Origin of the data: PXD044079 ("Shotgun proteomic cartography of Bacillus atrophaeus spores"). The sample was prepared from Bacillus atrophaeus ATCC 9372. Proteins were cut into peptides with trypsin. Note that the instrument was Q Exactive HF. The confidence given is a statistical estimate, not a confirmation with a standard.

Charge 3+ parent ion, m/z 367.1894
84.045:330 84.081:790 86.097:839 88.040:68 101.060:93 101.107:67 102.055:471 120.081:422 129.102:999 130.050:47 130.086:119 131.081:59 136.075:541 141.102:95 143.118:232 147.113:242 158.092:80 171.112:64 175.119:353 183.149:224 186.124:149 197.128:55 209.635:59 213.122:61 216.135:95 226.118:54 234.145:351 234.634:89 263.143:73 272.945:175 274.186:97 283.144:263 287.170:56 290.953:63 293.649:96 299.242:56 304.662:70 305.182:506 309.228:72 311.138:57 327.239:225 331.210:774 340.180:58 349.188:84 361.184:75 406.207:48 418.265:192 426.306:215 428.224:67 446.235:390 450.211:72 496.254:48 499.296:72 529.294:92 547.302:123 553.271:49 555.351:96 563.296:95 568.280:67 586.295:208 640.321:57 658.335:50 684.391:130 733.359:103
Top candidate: GKYFGTDGVR [firm, 99%]
Modifications: none; Chemical formula: C49H74N14O15; Mass error: +0.5 ppm; Share of listed intensity explained: 37%; Backbone bonds with an ion: 8 of 9; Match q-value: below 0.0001; Protein: Phosphoglucosamine mutase (glmM, A0ABN3ZIP0); Species: Bacillus atrophaeus; Neutral mass: 1098.546 Da; Residues the ladder does not order: G1-K2
Fragment annotation:
y1: 175.119
y2: 274.186
y3: 331.210
y4: 446.235
b2: 186.124
b3: 349.188
b4: 496.254
b5: 553.271
y1-17: 158.092
y4-18: 428.224
y6-18: 586.295
y6-18(2+): 293.649
y7-18: 733.359
precursor-18(3+): 361.184
imm(K-17): 84.081
imm(D): 88.040
imm(K): 101.107
imm(F): 120.081
imm(Y): 136.075
Looks chimeric with: KVVVEEIASK, 3+, precursor 367.89. Ions: y1 147.113, y2 234.145, y3 305.182, b3 327.239, y4 418.265, b4 426.306, b5 555.351, b6 684.391